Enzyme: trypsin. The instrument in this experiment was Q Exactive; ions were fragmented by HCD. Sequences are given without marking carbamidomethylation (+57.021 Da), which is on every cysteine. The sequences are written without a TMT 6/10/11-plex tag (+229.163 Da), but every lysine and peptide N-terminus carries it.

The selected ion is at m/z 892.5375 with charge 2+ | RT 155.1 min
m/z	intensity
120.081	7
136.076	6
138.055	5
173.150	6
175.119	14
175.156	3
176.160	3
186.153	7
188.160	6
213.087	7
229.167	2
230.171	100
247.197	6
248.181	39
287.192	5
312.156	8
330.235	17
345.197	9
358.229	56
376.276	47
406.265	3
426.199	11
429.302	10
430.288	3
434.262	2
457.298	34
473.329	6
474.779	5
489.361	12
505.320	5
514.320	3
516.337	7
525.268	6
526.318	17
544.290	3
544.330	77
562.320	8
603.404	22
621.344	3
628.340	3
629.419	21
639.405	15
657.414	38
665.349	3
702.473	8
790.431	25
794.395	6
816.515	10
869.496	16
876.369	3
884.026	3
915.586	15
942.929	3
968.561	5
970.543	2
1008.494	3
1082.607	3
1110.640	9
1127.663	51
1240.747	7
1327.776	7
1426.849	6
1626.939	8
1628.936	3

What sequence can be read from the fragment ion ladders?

In neutral form, the 2+ precursor at m/z 892.5375 has a mass of 1783.060 Da.

y series, reading in from the C-terminus, initial value water plus a proton (19.018):
y1 376.276: +357.258 = K(+229.16)
y2 489.361: +113.085 = L/I
y3 603.404: +114.043 = N
y4 702.473: +99.069 = V
y5 816.515: +114.042 = N
y6 915.586: +99.071 = V
y8 1127.663: +212.077 = possibly D + P (order not shown)
y9 1240.747: +113.084 = L/I
y10 1327.776: +87.029 = S
y11 1426.849: +99.073 = V
Difference between MH+ and the last y ion: 357.22 = Q with the terminal +229.16

The b series is read from the N-terminus and starts from a proton (1.007):
b1 358.229: +357.222 = Q with the terminal +229.16
b2 457.298: +99.069 = V
b3 544.330: +87.032 = S
b4 657.414: +113.084 = L/I
b6 869.496: +212.082 = possibly D + P (order not shown)
b7 968.561: +99.065 = V
b8 1082.607: +114.046 = N

What the steps support is QVSL<212.082>VNVNLK; they leave the rest open. Mass does not tell L from I, so L stands for either.

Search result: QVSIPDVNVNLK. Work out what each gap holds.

212.082: PD, 212.080 by calculation
The peptide's calculated mass is 1783.061 Da.

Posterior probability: 99%
Explained peaks: whole tag at 230.171, b3 at 544.330, b1 at 358.229, y8 at 1127.663, y1 at 376.276, b4 at 657.414, b2 at 457.298, y3 at 603.404, a4 at 629.419, a1 at 330.235, b3-H2O at 526.318, b6 at 869.496, y6 at 915.586, b4-H2O at 639.405, y2 at 489.361, internal PDVN at 426.199, y5 at 816.515, a2 at 429.302, y8-NH3 at 1110.640, y4 at 702.473, internal PDV at 312.156, a3 at 516.337, internal PD at 213.087, y10 at 1327.776, y9 at 1240.747, y11 at 1426.849, internal PDVNV at 525.268, b7 at 968.561, precursor-NH3(2+) at 884.026, b8 at 1082.607